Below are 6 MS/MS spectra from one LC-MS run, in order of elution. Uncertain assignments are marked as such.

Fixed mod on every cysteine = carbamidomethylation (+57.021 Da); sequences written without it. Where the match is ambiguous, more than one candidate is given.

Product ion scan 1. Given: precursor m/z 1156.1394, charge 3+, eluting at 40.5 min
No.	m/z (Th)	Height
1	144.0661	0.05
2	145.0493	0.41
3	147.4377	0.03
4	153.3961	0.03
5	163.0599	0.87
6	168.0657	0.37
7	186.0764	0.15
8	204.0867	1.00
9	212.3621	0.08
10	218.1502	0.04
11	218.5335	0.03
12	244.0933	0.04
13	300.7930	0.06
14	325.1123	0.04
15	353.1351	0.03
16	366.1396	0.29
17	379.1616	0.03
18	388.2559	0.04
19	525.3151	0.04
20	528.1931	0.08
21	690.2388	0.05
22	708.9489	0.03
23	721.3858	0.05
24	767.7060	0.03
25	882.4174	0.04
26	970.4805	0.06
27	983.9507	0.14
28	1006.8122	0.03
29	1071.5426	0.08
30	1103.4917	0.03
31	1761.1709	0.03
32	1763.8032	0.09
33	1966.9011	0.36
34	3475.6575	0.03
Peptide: DAGYTN[+1702.5813]ATTTDQHGLAK
How sure: 90%
Competing matches: none found
What each peak is:
144.0661	ox HexNAc fragment
168.0657	ox HexNAc-2H2O
186.0764	ox HexNAc-H2O
204.0867	ox HexNAc
218.1502	y2+
244.0933	b3+
366.1396	ox HexHexNAc
379.1616	internal YTN
388.2559	y4+
525.3151	y5+
528.1931	ox Hex2HexNAc
882.4174	Y0++
983.9507	Y1++
1071.5426	y10+
1966.9011	Y1+

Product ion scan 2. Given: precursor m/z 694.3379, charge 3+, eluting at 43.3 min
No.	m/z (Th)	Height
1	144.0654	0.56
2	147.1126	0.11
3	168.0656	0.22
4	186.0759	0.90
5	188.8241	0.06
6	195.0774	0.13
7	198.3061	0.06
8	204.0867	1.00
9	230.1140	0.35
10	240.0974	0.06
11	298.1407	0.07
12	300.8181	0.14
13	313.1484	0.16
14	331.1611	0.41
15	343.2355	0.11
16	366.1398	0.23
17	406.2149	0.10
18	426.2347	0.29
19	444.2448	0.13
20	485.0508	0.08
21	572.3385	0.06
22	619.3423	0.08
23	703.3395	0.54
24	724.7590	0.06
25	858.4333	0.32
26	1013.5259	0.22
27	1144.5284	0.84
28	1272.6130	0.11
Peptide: TQTLKPTQDPAECVK + O-linked sugar of composition HexNAc1Hex1 (+365.132 Da) (site open)
How sure: 90%
Competing matches: none found
What each peak is:
144.0654	ox HexNAc fragment
147.1126	y1+
168.0656	ox HexNAc-2H2O
186.0759	ox HexNAc-H2O
204.0867	ox HexNAc
230.1140	b2+
298.1407	internal PAE
313.1484	b3-H2O+
331.1611	b3+
343.2355	internal TLK
366.1398	ox HexHexNAc
406.2149	y3+
426.2347	b4-H2O+
444.2448	b4+
572.3385	b5+
703.3395	y6+
858.4333	Y0++
1013.5259	b9+
1144.5284	y10+
1272.6130	y11+

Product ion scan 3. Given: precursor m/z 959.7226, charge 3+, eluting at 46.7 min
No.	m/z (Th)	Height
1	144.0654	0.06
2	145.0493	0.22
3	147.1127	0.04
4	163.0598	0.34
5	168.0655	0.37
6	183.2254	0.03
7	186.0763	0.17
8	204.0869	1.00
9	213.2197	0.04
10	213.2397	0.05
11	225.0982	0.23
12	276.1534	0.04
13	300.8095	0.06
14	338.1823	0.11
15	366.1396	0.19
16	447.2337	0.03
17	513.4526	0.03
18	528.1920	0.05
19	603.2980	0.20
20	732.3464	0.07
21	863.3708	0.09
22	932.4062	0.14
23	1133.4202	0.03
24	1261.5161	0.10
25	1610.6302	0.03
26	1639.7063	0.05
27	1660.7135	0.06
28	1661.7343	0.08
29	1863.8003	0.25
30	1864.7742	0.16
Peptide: none found

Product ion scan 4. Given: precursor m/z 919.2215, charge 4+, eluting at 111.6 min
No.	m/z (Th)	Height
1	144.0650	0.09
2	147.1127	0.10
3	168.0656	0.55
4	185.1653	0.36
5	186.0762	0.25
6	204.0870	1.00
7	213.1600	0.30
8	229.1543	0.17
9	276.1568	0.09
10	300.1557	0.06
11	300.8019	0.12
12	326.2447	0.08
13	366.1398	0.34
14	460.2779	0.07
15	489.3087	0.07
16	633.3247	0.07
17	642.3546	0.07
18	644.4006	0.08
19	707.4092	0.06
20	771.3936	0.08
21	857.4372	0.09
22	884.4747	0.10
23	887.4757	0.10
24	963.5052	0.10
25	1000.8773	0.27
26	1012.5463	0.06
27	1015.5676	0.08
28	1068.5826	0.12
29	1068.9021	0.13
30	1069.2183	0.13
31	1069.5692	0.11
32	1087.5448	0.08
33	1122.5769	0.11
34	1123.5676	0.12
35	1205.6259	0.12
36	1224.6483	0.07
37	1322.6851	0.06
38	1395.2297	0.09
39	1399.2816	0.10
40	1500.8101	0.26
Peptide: LVIYLEHNLEKNSTKEEILAALEK carrying about 876 Da of N-glycan of unsettled composition
How sure: 90%
Competing matches: none found
What each peak is:
144.0650	ox HexNAc fragment
147.1127	y1+
168.0656	ox HexNAc-2H2O
185.1653	a2+
186.0762	ox HexNAc-H2O
204.0870	ox HexNAc
213.1600	b2+
276.1568	y2+
326.2447	b3+
366.1398	ox HexHexNAc
460.2779	y4+
489.3087	b4+
644.4006	y6+
884.4747	b23+++
1000.8773	Y1+++
1015.5676	y9+
1068.5826	b18-H2O++
1122.5769	Y3+++
1399.2816	Y0++
1500.8101	Y1++

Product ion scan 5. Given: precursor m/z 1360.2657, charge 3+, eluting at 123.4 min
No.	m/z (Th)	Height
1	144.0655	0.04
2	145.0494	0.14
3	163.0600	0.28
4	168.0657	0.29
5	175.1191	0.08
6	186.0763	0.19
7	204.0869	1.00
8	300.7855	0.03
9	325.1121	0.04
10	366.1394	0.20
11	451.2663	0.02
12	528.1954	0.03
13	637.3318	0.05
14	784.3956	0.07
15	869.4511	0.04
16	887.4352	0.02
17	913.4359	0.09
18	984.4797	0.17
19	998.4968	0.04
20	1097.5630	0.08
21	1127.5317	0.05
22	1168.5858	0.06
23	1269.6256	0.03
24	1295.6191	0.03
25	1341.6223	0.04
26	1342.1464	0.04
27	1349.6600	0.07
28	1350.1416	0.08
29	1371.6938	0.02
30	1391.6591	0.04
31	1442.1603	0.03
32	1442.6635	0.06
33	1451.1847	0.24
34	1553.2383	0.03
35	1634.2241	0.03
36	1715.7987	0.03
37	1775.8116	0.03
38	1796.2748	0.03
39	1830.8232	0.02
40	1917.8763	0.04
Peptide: IPTVSFSHEESN[+1378.4757]TTALAEFGEYIR as its M+2 isotope
How sure: 90%
Competing matches: none found
What each peak is:
144.0655	ox HexNAc fragment
168.0657	ox HexNAc-2H2O
175.1191	y1+
186.0763	ox HexNAc-H2O
204.0869	ox HexNAc
366.1394	ox HexHexNAc
451.2663	y3+
528.1954	ox Hex2HexNAc
637.3318	y5+
784.3956	y6+
869.4511	b8+
913.4359	y7+
984.4797	y8+
998.4968	b9+
1097.5630	y9+
1127.5317	b10+
1168.5858	y10+
1269.6256	y11+
1349.6600	Y0++
1451.1847	Y1++

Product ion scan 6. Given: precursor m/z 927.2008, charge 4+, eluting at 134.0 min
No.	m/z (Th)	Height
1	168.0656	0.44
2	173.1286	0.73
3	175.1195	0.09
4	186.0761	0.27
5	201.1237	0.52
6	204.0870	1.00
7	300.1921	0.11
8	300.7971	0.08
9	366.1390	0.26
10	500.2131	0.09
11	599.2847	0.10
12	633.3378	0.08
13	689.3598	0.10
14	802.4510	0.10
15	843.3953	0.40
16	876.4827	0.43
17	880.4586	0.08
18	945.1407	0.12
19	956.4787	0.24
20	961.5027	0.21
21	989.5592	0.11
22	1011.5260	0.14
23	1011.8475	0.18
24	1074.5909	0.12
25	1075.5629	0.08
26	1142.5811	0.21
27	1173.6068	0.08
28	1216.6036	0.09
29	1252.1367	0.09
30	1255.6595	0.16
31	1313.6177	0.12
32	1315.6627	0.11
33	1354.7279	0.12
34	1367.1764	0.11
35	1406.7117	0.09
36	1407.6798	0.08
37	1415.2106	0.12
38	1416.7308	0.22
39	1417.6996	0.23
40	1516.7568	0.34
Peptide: TVVTEAGNLLKDNATEEEILHYLEK with an N-glycan of about 876 Da, composition not settled
How sure: 90%
Competing matches: none found
What each peak is:
168.0656	ox HexNAc-2H2O
173.1286	a2+
186.0761	ox HexNAc-H2O
201.1237	b2+
204.0870	ox HexNAc
300.1921	b3+
366.1390	ox HexHexNAc
689.3598	y5+
802.4510	y6+
843.3953	y14-H2O++
1011.5260	Y1+++
1173.6068	y9+
1415.2106	Y0++
1516.7568	Y1++

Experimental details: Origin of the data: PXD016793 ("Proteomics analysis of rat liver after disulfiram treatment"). organism=Rattus norvegicus. The study asks how long-term dietary disulfiram changes the liver proteome in relation to its anti-obesity effects. Male Sprague-Dawley rats were fed standard diet alone or supplemented with a low or high dose of disulfiram for 12 weeks (8 per group). Livers were analysed by label-free proteomics. Protein digestion was performed with trypsin. Instrument = Q Exactive; fragmentation = HCD.